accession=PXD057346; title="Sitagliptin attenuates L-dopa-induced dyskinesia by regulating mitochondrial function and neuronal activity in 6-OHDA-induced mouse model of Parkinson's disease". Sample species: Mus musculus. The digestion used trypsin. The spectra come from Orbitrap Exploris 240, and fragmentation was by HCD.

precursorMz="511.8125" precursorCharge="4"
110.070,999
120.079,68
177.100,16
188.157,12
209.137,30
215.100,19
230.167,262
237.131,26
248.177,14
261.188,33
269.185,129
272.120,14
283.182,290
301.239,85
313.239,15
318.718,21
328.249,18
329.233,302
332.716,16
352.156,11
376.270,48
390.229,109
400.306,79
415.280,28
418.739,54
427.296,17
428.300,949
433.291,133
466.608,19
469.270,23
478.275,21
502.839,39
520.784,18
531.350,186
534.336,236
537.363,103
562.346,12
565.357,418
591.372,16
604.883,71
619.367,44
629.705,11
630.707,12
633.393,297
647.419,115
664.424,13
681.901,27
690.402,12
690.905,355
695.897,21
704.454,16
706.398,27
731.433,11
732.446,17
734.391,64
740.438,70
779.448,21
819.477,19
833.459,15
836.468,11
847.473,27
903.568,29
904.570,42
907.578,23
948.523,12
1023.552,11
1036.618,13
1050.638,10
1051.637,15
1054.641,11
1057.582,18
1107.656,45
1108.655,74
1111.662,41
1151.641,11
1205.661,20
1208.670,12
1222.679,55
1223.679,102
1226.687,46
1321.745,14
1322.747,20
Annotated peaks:
376.270 → y1 +K[TMT6plex]
433.291 → y2 +G
534.336 → y3 +T
647.419 → y4 +I
502.839 → y5^2 +K[TMT6plex]
531.350 → y6^2 +G
604.883 → y7^2 +F
633.393 → y8^2 +G
690.905 → y9^2 +N[Deamidated]
740.438 → y10^2 +V
329.233 → b1 +[TMT6plex]-V
428.300 → b2 +V
565.357 → b3 +H
283.182 → b3^2
664.424 → b4 +V
332.716 → b4^2
779.448 → b5 +N[Deamidated]
390.229 → b5^2
836.468 → b6 +G
418.739 → b6^2
520.784 → b8^2 +FG
466.608 → b9^3 +K[TMT6plex]
415.280 → y2-H2O
681.901 → y9-H2O^2
731.433 → y10-H2O^2
690.402 → b9-H2O^2
301.239 → a1
400.306 → a2
537.363 → a3
209.137 → int VH-CO
215.100 → int VN[Deamidated]
237.131 → int VH
272.120 → int VN[Deamidated]G
352.156 → int HVN[Deamidated]
562.346 → int FGK[TMT6plex]
619.367 → int GFGK[TMT6plex]
110.070 → imm H
120.079 → imm F
230.167 → whole tag
Candidate peptides: {"[TMT6plex]-VVHVN[Deamidated]GFGK[TMT6plex]ITGK[TMT6plex]": "99%"}
Elemental formula: C86[13C]12H161N20[15N]3O23
Calculated mass: 2043.2449 Da
Mass error: -11.7 ppm
Explained intensity: 82%
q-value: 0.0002
Taxon: Mus musculus
Order not shown by the fragments: none